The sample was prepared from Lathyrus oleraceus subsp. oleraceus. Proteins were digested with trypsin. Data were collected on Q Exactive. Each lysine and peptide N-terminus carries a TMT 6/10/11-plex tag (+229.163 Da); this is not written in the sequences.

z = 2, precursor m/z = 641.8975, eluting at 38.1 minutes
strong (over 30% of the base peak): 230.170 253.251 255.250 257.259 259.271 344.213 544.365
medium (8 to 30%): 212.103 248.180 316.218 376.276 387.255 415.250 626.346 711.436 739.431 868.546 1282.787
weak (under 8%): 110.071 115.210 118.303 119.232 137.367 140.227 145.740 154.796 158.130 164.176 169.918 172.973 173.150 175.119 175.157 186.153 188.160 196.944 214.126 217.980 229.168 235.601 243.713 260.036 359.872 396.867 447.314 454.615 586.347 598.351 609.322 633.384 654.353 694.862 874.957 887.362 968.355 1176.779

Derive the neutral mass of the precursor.
Applying (m/z − 1.00728) × 2 yields 1281.780 Da.

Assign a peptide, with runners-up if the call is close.
NAPNIPAK, very strong

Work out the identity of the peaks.
| m/z | ion |
|---|---|
| 376.276 | y1 |
| 447.314 | y2 |
| 544.365 | y3 |
| 868.546 | y6 |
| 344.213 | b1 |
| 415.250 | b2 |
| 626.346 | b4 |
| 739.431 | b5 |
| 609.322 | b4-NH3 |
| 316.218 | a1 |
| 387.255 | a2 |
| 598.351 | a4 |
| 711.436 | a5 |
| 633.384 | parent-NH3 2+ |
| 1282.787 | parent |
| 230.170 | tag ion |

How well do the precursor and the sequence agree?
m/z (calc) = 641.8978; error = -0.5 ppm.

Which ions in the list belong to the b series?
b1, b2, b4 and b5.